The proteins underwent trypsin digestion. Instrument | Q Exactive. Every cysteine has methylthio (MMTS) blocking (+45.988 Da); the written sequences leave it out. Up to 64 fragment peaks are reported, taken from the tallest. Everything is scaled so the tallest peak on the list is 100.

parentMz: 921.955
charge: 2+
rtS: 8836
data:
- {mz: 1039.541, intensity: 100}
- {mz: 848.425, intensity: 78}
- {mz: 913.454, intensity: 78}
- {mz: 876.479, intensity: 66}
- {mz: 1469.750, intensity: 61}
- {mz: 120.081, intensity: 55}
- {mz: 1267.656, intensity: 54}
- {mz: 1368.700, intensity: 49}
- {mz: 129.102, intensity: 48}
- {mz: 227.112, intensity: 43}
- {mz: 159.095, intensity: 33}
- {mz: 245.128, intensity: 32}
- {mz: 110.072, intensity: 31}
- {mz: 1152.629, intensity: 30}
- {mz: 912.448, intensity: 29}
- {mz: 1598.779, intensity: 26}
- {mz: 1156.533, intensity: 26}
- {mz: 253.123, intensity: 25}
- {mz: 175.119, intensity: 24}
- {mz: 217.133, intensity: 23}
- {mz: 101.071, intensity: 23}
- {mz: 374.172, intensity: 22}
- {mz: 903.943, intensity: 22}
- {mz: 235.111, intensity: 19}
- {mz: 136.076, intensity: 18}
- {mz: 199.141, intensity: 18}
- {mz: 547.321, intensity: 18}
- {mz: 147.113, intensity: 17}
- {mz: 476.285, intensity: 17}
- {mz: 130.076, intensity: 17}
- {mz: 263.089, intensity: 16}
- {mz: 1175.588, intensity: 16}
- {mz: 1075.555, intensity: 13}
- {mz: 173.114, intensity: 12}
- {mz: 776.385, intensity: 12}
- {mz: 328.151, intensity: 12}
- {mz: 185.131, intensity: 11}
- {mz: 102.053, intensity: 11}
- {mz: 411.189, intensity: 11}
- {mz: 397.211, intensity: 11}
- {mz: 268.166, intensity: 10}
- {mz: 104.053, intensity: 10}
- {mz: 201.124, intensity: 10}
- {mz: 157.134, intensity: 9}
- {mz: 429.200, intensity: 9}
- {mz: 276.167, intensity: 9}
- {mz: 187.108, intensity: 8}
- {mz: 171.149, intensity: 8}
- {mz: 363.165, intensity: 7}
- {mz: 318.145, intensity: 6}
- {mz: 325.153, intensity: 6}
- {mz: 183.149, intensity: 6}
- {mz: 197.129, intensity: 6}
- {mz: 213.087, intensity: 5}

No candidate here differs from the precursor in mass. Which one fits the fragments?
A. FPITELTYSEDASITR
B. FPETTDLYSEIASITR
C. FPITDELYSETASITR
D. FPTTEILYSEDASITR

Which one? B, FPETTDLYSEIASITR.

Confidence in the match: 0.90
Assigned peaks: {"y9": 1039.541, "y15(2+)": 848.425, "precursor-NH3(2+)": 913.454, "y8": 876.479, "y13": 1469.750, "immonium F": 120.081, "y11": 1267.656, "y12": 1368.700, "b2": 245.128, "y10": 1152.629, "y14": 1598.779, "y1": 175.119, "a2": 217.133, "b3": 374.172, "immonium Y": 136.076, "y5": 547.321, "y4": 476.285, "internal-PET": 328.151, "internal-SI": 201.124, "internal-PETT": 429.200, "y2": 276.167}